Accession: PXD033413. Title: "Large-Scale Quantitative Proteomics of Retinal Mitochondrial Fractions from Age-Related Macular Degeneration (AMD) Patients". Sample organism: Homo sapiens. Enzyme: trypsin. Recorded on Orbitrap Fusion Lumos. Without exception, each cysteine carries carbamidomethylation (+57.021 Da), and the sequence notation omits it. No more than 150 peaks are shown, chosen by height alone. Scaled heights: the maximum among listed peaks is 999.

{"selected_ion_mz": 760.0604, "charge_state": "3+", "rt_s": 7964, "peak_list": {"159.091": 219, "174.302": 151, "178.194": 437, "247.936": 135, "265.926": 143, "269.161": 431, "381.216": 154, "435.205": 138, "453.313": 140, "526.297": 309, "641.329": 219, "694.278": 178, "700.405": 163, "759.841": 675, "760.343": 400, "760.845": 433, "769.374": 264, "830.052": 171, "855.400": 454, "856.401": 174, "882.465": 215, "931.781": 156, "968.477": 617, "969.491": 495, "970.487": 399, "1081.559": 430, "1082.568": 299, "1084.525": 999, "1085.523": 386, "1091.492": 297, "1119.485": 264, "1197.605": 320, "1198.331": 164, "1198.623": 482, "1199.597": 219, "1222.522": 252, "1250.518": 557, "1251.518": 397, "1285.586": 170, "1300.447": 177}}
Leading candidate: N(deam)GWKPVGDLLIDSLQDHIEK - 85%
Elemental formula: C102H160N26O33 | Explained intensity: 39% | Backbone bonds with an ion: 8 of 19 | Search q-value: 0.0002 | Protein match: Utrophin (UTRN, P46939) | Location: 2715-2734 | Protein's organism: Homo sapiens | Neutral mass: 2277.159 Da
Fragment annotation: 1084.53 is y(9)+ | 968.48 is b(9)+ | 855.40 is b(8)+ | 1081.56 is b(10)+ | 1085.52 is y(9)+ M+1 | 1197.61 is y(10)+ | 526.30 is y(4)+ | 1082.57 is b(10)+ M+1 | 769.37 is y(6)+ | 159.09 is immonium W | 641.33 is y(5)+ | 882.47 is y(7)+ | 856.40 is b(8)+ M+1